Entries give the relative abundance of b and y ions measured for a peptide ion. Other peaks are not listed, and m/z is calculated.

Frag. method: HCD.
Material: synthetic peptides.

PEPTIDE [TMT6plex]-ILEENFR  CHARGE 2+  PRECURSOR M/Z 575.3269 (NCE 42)
    (175.119,999) y1
    (343.254,869) b1
    (585.381,719) b3
    (456.338,619) b2
    (714.424,490) b4
    (436.230,460) y3
    (565.273,400) y4
    (807.400,350) y6
    (828.466,280) b5
    (322.187,230) y2
    (694.315,140) y5

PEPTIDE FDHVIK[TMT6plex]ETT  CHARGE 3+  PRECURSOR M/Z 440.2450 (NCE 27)
    (549.811,999) b7 2+
    (485.290,869) b6 2+
    (120.066,739) y1
    (400.162,599) b3
    (499.230,440) b4
    (221.113,210) y2
    (600.335,200) b8 2+
    (586.330,120) y8 2+
    (612.314,120) b5
    (460.287,100) y6 2+

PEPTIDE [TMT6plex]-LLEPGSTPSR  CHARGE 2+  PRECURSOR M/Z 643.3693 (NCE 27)
    (585.381,999) b3
    (701.358,729) y7
    (343.254,689) b1
    (456.338,300) b2
    (175.119,240) y1
    (943.484,170) y9
    (359.204,130) y3
    (927.535,130) b7
    (830.400,90) y8
    (826.487,40) b6
    (460.251,30) y4
    (739.455,30) b5
    (1111.620,30) b9
    (547.283,20) y5
    (604.305,20) y6
    (262.151,10) y2
    (351.182,10) y7 2+

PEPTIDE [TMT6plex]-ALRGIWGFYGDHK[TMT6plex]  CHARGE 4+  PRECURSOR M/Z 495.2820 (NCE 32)
    (733.393,999) b11 2+
    (257.171,839) y2 2+
    (376.276,729) y1
    (565.837,420) b8 2+
    (492.303,220) b7 2+
    (675.880,200) b10 2+
    (513.335,190) y2
    (343.195,150) y4 2+
    (534.951,150) b12 3+
    (526.772,140) y7 2+
    (314.684,120) y3 2+
    (619.811,120) y8 2+
    (647.369,120) b9 2+
    (685.383,110) y4
    (424.727,90) y5 2+
    (285.700,70) b3 2+
    (628.362,40) y3
    (704.864,40) y10 2+
    (498.261,30) y6 2+
    (314.211,20) b4 2+
    (414.291,20) b2
    (463.792,20) b6 2+
    (848.446,20) y5
    (370.753,10) b5 2+
    (413.543,10) y8 3+
    (801.923,10) b12 2+

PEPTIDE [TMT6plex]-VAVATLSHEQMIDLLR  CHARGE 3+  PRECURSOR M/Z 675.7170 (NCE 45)
    (499.344,999) b3
    (570.381,999) b4
    (400.276,978) b2
    (175.119,850) y1
    (671.429,765) b5
    (401.287,744) y3
    (329.239,574) b1
    (516.314,340) y4
    (871.545,255) b7
    (1017.540,234) y8
    (784.513,191) b6
    (888.497,191) y7
    (760.439,170) y6
    (629.398,128) y5
    (288.203,106) y2
    (569.327,85) b9 2+
    (504.806,64) b8 2+
    (633.356,64) b10 2+
    (812.932,42) b13 2+
    (1241.631,42) y10
    (1154.599,21) y9

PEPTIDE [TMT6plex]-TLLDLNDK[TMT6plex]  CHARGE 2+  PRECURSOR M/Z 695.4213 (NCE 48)
    (331.218,999) b1
    (376.276,739) y1
    (672.413,629) b4
    (444.302,549) b2
    (557.386,160) b3
    (718.430,140) y4
    (605.346,120) y3
    (491.303,90) y2
    (833.457,50) y5
    (785.497,40) b5
    (899.540,30) b6
    (1014.567,30) b7
    (946.541,20) y6
    (1059.625,10) y7

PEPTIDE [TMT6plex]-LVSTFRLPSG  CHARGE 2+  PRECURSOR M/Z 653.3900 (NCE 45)
    (343.254,999) b1
    (260.124,749) y3
    (630.402,589) b4
    (442.323,519) b2
    (529.355,410) b3
    (467.290,240) b6 2+
    (963.526,210) y9
    (864.457,140) y8
    (676.378,120) y6
    (373.208,110) y4
    (163.071,60) y2

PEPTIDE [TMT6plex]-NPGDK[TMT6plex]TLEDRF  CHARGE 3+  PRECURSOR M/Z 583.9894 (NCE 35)
    (714.890,999) b9 2+
    (322.187,929) y2
    (569.327,929) y7 2+
    (344.213,769) b1
    (657.377,739) b8 2+
    (703.878,689) y10 2+
    (613.314,589) b4
    (437.214,529) y3
    (536.314,400) b6 2+
    (592.856,340) b7 2+
    (485.790,180) b5 2+
    (166.086,170) y1
    (780.389,70) y6
    (655.351,60) y9 2+
    (679.341,60) y5
    (566.257,40) y4
    (626.840,40) y8 2+
    (498.287,30) b3

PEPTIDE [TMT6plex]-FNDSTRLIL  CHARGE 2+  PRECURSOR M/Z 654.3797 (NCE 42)
    (606.308,999) b3
    (475.748,879) b6 2+
    (702.451,679) y6
    (693.341,360) b4
    (377.239,330) b1
    (491.282,280) b2
    (794.388,200) b5
    (245.186,170) y2
    (931.521,140) y8
    (532.290,130) b7 2+
    (514.371,90) y4
    (588.832,80) b8 2+
    (132.102,70) y1
    (615.419,70) y5
    (817.478,60) y7

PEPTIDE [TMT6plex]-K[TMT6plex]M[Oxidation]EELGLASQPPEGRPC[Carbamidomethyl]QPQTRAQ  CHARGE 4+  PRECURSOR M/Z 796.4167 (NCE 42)
    (811.397,999) y14 2+
    (649.823,741) y11 2+
    (1085.516,580) y9
    (581.831,516) b6 2+
    (700.374,467) y6
    (762.870,403) y13 2+
    (638.373,290) b7 2+
    (496.778,258) b4 2+
    (918.942,242) y16 2+
    (673.891,226) b8 2+
    (954.461,210) y17 2+
    (1039.513,210) y19 2+
    (147.076,161) y1
    (218.114,145) y2
    (294.218,145) b1 2+
    (587.428,145) b1
    (989.184,129) b22 3+
    (475.262,113) y4
    (541.267,113) y14 3+
    (553.320,113) b5 2+
    (828.432,97) y7
    (875.426,97) y15 2+
    (1096.055,97) y20 2+
    (374.215,81) y3
    (432.257,81) b3 2+
    (714.344,81) y12 2+
    (717.407,64) b9 2+
    (1011.003,64) y18 2+
    (1160.577,64) y21 2+
    (543.261,48) y9 2+
    (508.916,32) y13 3+
    (621.312,32) y10 2+
    (1225.098,32) y22 2+
    (1298.638,32) y11
    (1405.223,32) b21 2+
    (350.690,16) y6 2+
    (367.735,16) b2 2+
    (603.321,16) y5